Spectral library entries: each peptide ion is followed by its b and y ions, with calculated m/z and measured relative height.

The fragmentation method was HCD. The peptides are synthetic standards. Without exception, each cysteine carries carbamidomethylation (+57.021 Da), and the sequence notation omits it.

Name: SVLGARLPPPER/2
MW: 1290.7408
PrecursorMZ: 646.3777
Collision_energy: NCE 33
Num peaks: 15
175.119 100 y1
187.108 22 b2
300.192 5 b3
349.221 4 b7++
357.213 5 b4
397.748 9 b8++
428.250 7 b5
498.267 15 y4
553.327 5 y10++
584.352 23 b6
595.320 84 y5
697.436 36 b7
708.404 20 y6
794.488 8 b8
1117.636 45 b11

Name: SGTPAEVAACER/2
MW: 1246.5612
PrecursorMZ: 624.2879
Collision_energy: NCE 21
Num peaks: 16
145.061 1 b2
175.119 1 y1
246.108 8 b3
414.198 2 b5
464.192 3 y3
501.737 100 y9++
535.229 8 y4
552.261 9 y10++
606.266 13 y5
642.309 4 b7
705.335 8 y6
713.346 3 b8
784.384 1 b9
834.377 5 y7
905.415 3 y8
1002.467 15 y9

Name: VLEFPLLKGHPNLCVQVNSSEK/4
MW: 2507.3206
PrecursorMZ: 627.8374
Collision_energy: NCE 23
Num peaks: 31
147.113 2 y1
213.160 23 b2
282.635 1 y5++
332.169 1 y6++
342.202 3 b3
396.198 2 y7++
445.733 2 y8++
450.219 3 y4
489.271 2 b4
540.297 7 b14+++
564.262 15 y5
567.837 4 b10++
573.320 3 b15+++
616.006 10 b16+++
649.029 2 b17+++
663.331 23 y6
674.026 11 y18+++
687.838 9 y12++
723.049 11 y19+++
729.927 1 b13++
766.063 100 y20+++
791.389 13 y7
803.758 35 y21+++
809.942 15 b14++
848.925 1 y15++
859.477 13 b15++
890.458 3 y8
923.506 11 b16++
973.040 2 b17++
1010.536 4 y18++
1084.070 1 y19++

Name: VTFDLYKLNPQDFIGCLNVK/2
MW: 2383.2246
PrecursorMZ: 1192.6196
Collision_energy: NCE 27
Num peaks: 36
147.113 1 y1
201.123 1 b2
246.181 1 y2
360.224 3 y3
463.219 3 b4
473.308 2 y4
576.303 3 b5
633.339 1 y5
690.360 7 y6
717.867 1 b12++
739.366 4 b6
803.444 2 y7
823.440 3 y14++
867.461 3 b7
904.972 2 y15++
950.513 7 y8
961.514 3 y16++
980.545 10 b8
1019.027 1 y17++
1065.540 2 y9
1070.033 1 b18++
1092.562 1 y18++
1094.588 14 b9
1119.567 2 b19++
1143.085 1 y19++
1193.598 100 y10
1290.651 17 y11
1319.699 1 b11
1404.694 11 y12
1434.726 3 b12
1517.778 6 y13
1581.795 1 b13
1645.873 3 y14
1694.879 3 b14
1808.936 1 y15
1911.931 1 b16

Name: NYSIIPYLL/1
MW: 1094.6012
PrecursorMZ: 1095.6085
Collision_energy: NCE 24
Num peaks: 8
245.186 4 y2
278.114 6 b2
365.146 3 b3
478.230 21 b4
505.302 100 y4
591.314 19 b5
618.386 19 y5
964.514 36 b8

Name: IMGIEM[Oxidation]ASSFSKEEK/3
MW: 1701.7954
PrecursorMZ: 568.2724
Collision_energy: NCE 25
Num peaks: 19
147.113 3 y1
245.132 12 b2
276.155 2 y2
302.153 3 b3
405.198 1 y3
415.237 1 b4
471.232 1 y8++
580.269 3 y10++
620.325 2 y5
644.790 12 y11++
701.332 3 y12++
714.331 1 b13++
729.843 100 y13++
762.352 1 b7
795.363 36 y14++
854.425 1 y7
941.457 2 y8
1012.495 1 y9
1288.573 1 y11

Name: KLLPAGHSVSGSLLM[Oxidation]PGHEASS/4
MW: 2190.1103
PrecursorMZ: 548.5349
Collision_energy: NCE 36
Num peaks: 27
106.050 52 y1
193.082 22 y2
242.186 14 b2
264.119 1 y3
342.651 19 y7++
355.270 33 b3
359.224 7 b7++
378.880 2 b12+++
402.740 14 b8++
416.169 4 y8++
452.274 8 b9++
495.790 8 b10++
524.301 17 b11++
530.221 15 y5
567.817 100 b12++
580.382 4 b6
587.242 8 y6
600.326 3 b18+++
624.359 72 b13++
643.340 4 b19+++
680.901 19 b14++
684.295 87 y7
717.441 3 b7
831.330 11 y8
903.541 3 b9
1134.627 5 b12
1247.711 2 b13

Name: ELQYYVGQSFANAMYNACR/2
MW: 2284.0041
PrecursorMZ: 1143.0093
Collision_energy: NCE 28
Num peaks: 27
175.119 7 y1
335.150 14 y2
371.193 61 b3
406.187 17 y3
520.230 37 y4
534.256 37 b4
683.293 49 y5
697.319 44 b5
796.388 37 b6
814.333 35 y6
853.409 11 b7
876.385 5 y15++
885.371 30 y7
957.917 5 y16++
981.468 10 b8
999.414 42 y8
1021.946 4 y17++
1068.500 9 b9
1070.451 47 y9
1217.519 36 y10
1286.605 4 b11
1304.551 59 y11
1432.610 17 y12
1471.685 7 b13
1489.631 100 y13
1588.699 32 y14
1751.763 9 y15

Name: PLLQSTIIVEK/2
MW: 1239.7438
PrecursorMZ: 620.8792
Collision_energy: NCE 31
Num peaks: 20
147.113 14 y1
211.144 100 b2
276.155 19 y2
324.228 26 b3
375.224 25 y3
452.287 16 b4
459.269 2 y8++
488.308 21 y4
515.811 1 y9++
539.319 4 b5
601.392 7 y5
640.366 5 b6
702.440 11 y6
753.451 13 b7
789.472 48 y7
866.535 11 b8
917.530 47 y8
965.603 2 b9
1030.614 78 y9
1143.698 20 y10